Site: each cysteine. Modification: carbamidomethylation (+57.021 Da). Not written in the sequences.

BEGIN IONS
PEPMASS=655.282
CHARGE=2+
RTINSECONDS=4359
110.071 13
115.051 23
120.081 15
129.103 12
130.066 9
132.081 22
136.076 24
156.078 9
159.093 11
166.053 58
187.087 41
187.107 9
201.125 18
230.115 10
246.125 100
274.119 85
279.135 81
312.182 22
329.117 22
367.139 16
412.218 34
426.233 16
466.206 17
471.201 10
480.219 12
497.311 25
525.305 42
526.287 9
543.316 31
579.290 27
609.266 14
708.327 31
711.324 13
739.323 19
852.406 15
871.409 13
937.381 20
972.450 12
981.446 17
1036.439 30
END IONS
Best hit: SWVNDHIEYM(+15.99) - firm
Modifications: oxidation on M10; Monoisotopic mass: 1308.5445 Da; Matched intensity: 48%; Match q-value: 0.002; Protein: Alcohol dehydrogenase 8b isoform X1 (adh8b, A0AC58H0Q9); Species: Danio rerio; Specificity: one end was not made by the enzyme; Order taken from the database: S1-W2, N4-H6
Peak assignments:
- 110.07: immonium H
- 136.08: immonium Y
- 159.09: immonium W
- 166.05: y1
- 246.13: a2
- 274.12: b2
- 329.12: y2
- 367.14: NDH internal
- 466.21: VNDH internal
- 480.22: NDHI internal
- 711.32: a6
- 739.32: b6
- 852.41: b7
- 937.38: y7
- 972.45: y8-CH4SO
- 981.45: b8
- 1036.44: y8

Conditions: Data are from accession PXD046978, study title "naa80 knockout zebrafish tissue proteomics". The sample analysed here came from Danio rerio. Zebrafish carrying CRISPR knockout alleles of naa80, the actin N-terminal acetyltransferase, were used to test whether Naa80 acetylates actins in vivo. Skeletal muscle, heart and gut from wild-type, heterozygous and homozygous (two allele) adult fish were analysed by shotgun proteomics to read actin N-terminal acetylation status. The sample: material: gut; genotype: wild type. Protease: trypsin. Acquisition details: instrument Orbitrap Exploris 480, fragmentation HCD.